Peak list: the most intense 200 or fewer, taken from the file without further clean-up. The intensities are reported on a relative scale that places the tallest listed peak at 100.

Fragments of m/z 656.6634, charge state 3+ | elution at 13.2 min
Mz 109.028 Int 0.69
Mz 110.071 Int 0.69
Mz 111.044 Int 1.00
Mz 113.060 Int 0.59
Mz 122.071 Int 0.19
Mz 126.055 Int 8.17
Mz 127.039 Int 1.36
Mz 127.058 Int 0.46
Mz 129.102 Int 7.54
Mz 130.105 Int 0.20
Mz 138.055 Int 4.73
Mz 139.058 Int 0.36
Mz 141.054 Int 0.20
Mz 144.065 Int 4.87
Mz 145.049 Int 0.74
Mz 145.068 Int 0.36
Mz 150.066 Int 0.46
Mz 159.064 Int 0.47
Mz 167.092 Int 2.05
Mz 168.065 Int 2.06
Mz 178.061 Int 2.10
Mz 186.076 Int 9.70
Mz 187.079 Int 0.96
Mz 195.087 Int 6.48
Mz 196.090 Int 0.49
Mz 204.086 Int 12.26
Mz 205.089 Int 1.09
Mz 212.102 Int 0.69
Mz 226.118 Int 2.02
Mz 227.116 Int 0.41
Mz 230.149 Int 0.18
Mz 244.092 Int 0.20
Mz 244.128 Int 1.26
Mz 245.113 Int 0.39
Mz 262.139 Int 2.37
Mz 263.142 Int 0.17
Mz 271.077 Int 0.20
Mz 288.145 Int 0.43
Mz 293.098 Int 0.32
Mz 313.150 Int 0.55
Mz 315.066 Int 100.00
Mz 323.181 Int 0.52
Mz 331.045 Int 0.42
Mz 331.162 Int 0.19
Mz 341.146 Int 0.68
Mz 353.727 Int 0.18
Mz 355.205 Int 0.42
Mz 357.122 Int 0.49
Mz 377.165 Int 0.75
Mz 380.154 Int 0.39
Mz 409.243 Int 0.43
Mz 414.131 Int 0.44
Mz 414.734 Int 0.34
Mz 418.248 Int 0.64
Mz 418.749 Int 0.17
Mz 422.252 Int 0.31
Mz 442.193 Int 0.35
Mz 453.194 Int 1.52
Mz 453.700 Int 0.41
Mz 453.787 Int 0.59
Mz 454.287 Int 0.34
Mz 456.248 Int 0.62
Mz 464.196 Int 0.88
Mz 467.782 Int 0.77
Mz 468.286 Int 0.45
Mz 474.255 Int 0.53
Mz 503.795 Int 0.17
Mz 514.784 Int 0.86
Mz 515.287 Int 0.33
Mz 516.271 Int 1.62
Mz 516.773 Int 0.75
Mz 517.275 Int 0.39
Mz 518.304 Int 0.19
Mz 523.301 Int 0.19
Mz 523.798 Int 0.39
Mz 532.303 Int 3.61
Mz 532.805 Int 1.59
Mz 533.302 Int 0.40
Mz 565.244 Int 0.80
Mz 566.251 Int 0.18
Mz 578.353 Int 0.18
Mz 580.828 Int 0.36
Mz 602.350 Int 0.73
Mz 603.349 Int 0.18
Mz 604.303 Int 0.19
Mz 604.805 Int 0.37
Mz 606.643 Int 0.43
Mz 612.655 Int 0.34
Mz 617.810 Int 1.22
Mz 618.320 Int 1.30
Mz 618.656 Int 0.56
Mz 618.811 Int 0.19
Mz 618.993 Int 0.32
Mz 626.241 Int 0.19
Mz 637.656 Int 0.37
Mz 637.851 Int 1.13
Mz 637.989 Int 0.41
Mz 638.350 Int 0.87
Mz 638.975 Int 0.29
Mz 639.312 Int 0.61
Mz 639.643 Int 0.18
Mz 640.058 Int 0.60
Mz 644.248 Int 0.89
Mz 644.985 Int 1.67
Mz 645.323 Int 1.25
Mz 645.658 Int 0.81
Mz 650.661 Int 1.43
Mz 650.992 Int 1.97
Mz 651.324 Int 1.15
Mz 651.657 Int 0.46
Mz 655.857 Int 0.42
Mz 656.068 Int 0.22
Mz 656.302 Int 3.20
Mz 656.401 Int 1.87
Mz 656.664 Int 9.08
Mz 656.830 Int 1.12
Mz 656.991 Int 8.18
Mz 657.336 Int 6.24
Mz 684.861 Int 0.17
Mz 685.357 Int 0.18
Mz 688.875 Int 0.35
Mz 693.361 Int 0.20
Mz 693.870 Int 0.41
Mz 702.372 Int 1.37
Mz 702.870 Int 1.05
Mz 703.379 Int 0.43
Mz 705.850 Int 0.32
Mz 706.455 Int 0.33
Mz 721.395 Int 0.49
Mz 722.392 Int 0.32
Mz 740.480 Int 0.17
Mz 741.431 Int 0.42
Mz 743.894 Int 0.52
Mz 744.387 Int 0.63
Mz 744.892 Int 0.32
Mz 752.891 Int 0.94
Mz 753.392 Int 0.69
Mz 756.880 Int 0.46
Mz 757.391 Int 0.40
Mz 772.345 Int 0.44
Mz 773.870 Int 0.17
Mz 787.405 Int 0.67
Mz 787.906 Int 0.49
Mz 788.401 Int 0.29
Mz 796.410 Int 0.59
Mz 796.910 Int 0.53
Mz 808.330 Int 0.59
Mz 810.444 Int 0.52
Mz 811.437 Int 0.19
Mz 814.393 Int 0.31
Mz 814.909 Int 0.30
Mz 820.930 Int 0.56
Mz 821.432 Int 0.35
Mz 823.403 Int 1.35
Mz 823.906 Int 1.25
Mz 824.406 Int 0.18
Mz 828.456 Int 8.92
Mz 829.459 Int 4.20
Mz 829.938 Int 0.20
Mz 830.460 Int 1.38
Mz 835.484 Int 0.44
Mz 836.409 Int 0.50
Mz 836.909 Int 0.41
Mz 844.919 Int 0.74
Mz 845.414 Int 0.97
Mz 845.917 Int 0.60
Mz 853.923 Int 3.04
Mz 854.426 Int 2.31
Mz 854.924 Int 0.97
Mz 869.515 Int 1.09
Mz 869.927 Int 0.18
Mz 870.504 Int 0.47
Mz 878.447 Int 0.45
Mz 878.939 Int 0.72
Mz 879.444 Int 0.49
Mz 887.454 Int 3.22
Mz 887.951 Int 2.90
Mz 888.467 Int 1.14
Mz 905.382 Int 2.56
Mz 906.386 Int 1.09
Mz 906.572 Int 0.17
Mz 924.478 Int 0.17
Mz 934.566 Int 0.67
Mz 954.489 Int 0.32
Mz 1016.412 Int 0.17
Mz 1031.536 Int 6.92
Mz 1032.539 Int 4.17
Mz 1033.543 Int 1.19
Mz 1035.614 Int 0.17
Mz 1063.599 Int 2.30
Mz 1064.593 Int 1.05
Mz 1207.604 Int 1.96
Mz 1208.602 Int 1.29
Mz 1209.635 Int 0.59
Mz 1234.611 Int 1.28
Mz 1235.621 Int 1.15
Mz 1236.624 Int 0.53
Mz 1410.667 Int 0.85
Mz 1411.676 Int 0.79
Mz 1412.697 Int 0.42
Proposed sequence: GHKVRKEVEPNETSDKD
Reliability: probable, 90%
Mods: none; Calculated monoisotopic mass: 1966.9708 Da; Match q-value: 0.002; From protein: Neuromodulin (LOC103524910, A0A3Q0IMV4); Location: 193-209; Measured neutral mass: 1966.968 Da
Fragment assignments: imm(H) (110.071), a2 (167.092), b2 (195.087), b2 13C (196.090), y2-H2O (244.128), y2-NH3 (245.113), y2 (262.139), y2 13C (263.142), b3 (323.181), b6++ (353.727), y3 (377.165), b7-H2O++ (409.243), b7++ (418.248), b7++ 13C (418.749), b4 (422.252), y8++ (453.194), y4 (464.196), b8++ (467.782), b8++ 13C (468.286), b9-H2O++ (523.301), b9++ (532.303), b9++ 13C (532.805), b9++ 13C2 (533.302), y5 (565.244), y5 13C (566.251), b5 (578.353), b10++ (580.828), y16+++ (637.656), b11++ (637.851), y16+++ 13C (637.989), b11++ 13C (638.350), parent-H2O+++ (650.661), parent-NH3+++ (650.992), parent-NH3+++ 13C (651.324), parent-NH3+++ 13C2 (651.657), parent+++ (656.664), b12-H2O++ (693.361), b12++ (702.372), b12++ 13C (702.870), b13-H2O++ (743.894), b13-NH3++ (744.387), b13-NH3++ 13C (744.892), b13++ (752.891), b13++ 13C (753.392), y13++ (773.870), b14-H2O++ (787.405), b14-H2O++ 13C (787.906), b14-H2O++ 13C2 (788.401), b14++ (796.410), b14++ 13C (796.910), y7 (808.330), y14-H2O++ (814.393), y14++ (823.403), y14++ 13C (823.906), y14++ 13C2 (824.406), b7 (835.484), b15-H2O++ (844.919), b15-NH3++ (845.414), b15-NH3++ 13C (845.917), b15++ (853.923), b15++ 13C (854.426), b15++ 13C2 (854.924), y15-H2O++ (878.447), y15-NH3++ (878.939), y15-NH3++ 13C (879.444), y15++ (887.454), y15++ 13C (887.951), y8 (905.382), y8 13C (906.386), y9-H2O (1016.412), b9 (1063.599), b9 13C (1064.593)

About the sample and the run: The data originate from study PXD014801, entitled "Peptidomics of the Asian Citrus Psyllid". The biological material was derived from Diaphorina citri. Enzyme: none (no digestion step). Instrument of acquisition: Orbitrap Fusion Lumos.